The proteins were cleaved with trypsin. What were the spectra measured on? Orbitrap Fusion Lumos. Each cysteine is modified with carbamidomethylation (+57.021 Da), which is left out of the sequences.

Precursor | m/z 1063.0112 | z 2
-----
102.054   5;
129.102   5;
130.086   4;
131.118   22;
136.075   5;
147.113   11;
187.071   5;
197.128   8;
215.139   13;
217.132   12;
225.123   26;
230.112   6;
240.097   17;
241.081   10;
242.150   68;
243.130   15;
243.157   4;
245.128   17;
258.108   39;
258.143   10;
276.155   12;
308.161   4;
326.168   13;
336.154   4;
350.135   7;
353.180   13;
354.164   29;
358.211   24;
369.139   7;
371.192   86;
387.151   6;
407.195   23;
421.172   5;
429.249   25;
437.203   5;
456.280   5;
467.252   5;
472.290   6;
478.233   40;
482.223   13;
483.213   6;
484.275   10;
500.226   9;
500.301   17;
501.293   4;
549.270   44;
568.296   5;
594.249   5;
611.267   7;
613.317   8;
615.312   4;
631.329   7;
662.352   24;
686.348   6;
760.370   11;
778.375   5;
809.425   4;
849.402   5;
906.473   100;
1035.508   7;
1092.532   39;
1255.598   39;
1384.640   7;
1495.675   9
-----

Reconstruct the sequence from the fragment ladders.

The uncharged mass of the precursor at m/z 1063.0112 (2+) is 2124.008 Da.

From a start of water plus a proton (19.018), the y ions read from the C-terminal end:
y1 147.113: +128.095 = K
y2 276.155: +129.042 = E
y3 407.195: +131.040 = M
y4 478.233: +71.038 = A
y5 549.270: +71.037 = A
y6 662.352: +113.082 = L/I
y7 809.425: +147.073 = F
y8 906.473: +97.048 = P
y9 1035.508: +129.035 = E
y10 1092.532: +57.024 = G
y11 1255.598: +163.066 = Y
y12 1384.640: +129.042 = E
Taking the last y ion from MH+ leaves 740.38 = a gap of unknown composition

b series, N-terminal residue first, counted from a proton (1.007):
b2 242.150: +241.143 = a mass that would fit L/I + Q
b3 371.192: +129.042 = E
b4 484.275: +113.083 = L/I
b5 613.317: +129.042 = E

The complement of y 1384.640 lies 128.07 from b 613.317: Q

What the steps support is <gap 241.143>ELEQEYGEPFLAAMEK; they leave the rest open. Read L as L or I.

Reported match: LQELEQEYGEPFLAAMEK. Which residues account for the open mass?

241.143: LQ, 241.143 by calculation
The whole peptide comes to 2124.009 Da, against 2124.008 measured.

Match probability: 99%
Assigned peaks:
* 102.054 = E immonium
* 129.102 = y1-H2O
* 130.086 = y1-NH3
* 136.075 = Y immonium
* 147.113 = y1
* 187.071 = int GE
* 217.132 = int PF-CO
* 225.123 = b2-NH3
* 230.112 = int QE-CO
* 240.097 = int QE-H2O
* 242.150 = b2
* 245.128 = int PF
* 258.108 = int QE
* 258.143 = y2-H2O
* 276.155 = y2
* 350.135 = int EYG
* 353.180 = b3-H2O
* 354.164 = b3-NH3
* 358.211 = int PFL
* 369.139 = int EQE-H2O
* 371.192 = b3
* 387.151 = int EQE
* 407.195 = y3
* 421.172 = int QEY
* 429.249 = int PFLA
* 456.280 = a4
* 467.252 = b4-NH3
* 478.233 = y4
* 484.275 = b4
* 549.270 = y5
* 613.317 = b5
* 631.329 = int PFLAAM
* 662.352 = y6
* 809.425 = y7
* 906.473 = y8
* 1035.508 = y9
* 1092.532 = y10
* 1255.598 = y11
* 1384.640 = y12
* 1495.675 = y13-NH3